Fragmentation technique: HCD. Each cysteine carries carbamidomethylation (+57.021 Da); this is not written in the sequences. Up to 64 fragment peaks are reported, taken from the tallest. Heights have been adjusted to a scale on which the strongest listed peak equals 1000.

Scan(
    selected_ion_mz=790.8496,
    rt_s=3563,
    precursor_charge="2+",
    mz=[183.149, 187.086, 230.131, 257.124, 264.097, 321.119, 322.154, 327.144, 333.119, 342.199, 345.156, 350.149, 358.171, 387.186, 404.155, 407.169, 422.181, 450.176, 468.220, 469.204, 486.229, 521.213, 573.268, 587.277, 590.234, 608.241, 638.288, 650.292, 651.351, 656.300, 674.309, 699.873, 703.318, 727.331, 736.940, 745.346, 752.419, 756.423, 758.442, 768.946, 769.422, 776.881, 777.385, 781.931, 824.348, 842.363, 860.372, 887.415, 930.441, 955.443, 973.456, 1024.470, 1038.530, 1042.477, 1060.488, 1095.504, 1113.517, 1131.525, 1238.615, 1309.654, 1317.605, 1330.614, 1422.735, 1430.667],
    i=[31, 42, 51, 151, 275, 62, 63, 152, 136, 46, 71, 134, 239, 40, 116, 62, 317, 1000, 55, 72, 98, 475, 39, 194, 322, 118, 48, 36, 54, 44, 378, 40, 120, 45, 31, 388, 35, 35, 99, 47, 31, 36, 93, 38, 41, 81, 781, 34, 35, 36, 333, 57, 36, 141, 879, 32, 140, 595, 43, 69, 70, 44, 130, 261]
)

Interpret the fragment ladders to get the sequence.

A precursor at m/z 790.8496 with charge 2+ means a neutral mass of 1579.685 Da.

We read the y series from the C-terminus, starting from water plus a proton (19.018):
y2 257.124: +238.106 = a gap that could be H + T
y3 358.171: +101.047 = T
y4 486.229: +128.058 = Q
y5 587.277: +101.048 = T
y6 674.309: +87.032 = S
y7 745.346: +71.037 = A
y8 860.372: +115.026 = D
y9 973.456: +113.084 = L/I
y10 1060.488: +87.032 = S
y11 1131.525: +71.037 = A
y12 1317.605: +186.080 = W
How far from the last y ion to MH+? 263.09 = residues not identified by this step

b series, N-terminal residue first, counted from a proton (1.007):
b 264.097: +263.090 = residues not identified by this step
b 450.176: +186.079 = W
b 521.213: +71.037 = A
b 608.241: +87.028 = S

These steps get as far as (263.090 Da)WASLDASTQT(238.106 Da), leaving the gaps open. Each L may be isoleucine.

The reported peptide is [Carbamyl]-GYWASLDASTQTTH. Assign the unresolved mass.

263.090 Da is [Carbamyl]-GY, whose residues add up to 263.091.
238.106 Da is TH, whose residues add up to 238.107.
The whole peptide comes to 1579.690 Da, against 1579.685 measured.

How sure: almost certain, 99%
Annotation:
y2 +TH	257.124
y3 +T	358.171
y4 +Q	486.229
y5 +T	587.277
y6 +S	674.309
y7 +A	745.346
y8 +D	860.372
y9 +L	973.456
y10 +S	1060.488
y11 +A	1131.525
y12 +W	1317.605
b2 +[Carbamyl]-GY	264.097
b3 +W	450.176
b4 +A	521.213
b5 +S	608.241
y4-H2O	468.220
y4-NH3	469.204
y6-H2O	656.300
y7-H2O	727.331
y8-H2O	842.363
y9-H2O	955.443
y10-H2O	1042.477
y11-H2O	1113.517
b5-H2O	590.234
b6-H2O	703.318
a3	422.181
int YW-CO	322.154
int WAS-H2O	327.144
int WAS	345.156
int YW	350.149
int ASLD	387.186